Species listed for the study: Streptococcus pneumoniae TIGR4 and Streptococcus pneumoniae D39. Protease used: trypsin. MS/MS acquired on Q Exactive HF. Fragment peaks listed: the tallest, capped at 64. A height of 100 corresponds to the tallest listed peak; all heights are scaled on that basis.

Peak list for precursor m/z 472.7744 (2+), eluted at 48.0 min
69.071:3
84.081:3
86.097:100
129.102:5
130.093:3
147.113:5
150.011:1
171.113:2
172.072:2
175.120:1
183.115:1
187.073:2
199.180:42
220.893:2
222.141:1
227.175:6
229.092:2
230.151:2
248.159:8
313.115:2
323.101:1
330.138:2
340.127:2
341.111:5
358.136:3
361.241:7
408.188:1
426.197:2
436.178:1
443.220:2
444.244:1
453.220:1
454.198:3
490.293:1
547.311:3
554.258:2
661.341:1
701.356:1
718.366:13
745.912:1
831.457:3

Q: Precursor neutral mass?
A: That works out to 943.534 Da: (m/z − 1.00728) × 2.

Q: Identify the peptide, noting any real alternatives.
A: ILGNGELTK (99%)

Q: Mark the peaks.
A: y1 at 147.11, y2 at 248.16, y3 at 361.24, y4 at 490.29, y5 at 547.31, y6 at 661.34, y7 at 718.37, y8 at 831.46, b2 at 227.18, y1-H2O at 129.10, y2-H2O at 230.15, y7-NH3 at 701.36, a2 at 199.18, internal-LG at 171.11, internal-GN at 172.07, internal-GE at 187.07, internal-GNG at 229.09, internal-GNGE at 358.14, Imm-K-NH3 at 84.08, Imm-L/I at 86.10

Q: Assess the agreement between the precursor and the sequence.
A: The error is +0.4 ppm, given a calculated m/z of 472.7742.

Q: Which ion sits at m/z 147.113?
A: Peak at m/z 147.113, assigned y1: the last residue (K), charge 1+.

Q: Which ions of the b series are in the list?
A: b2.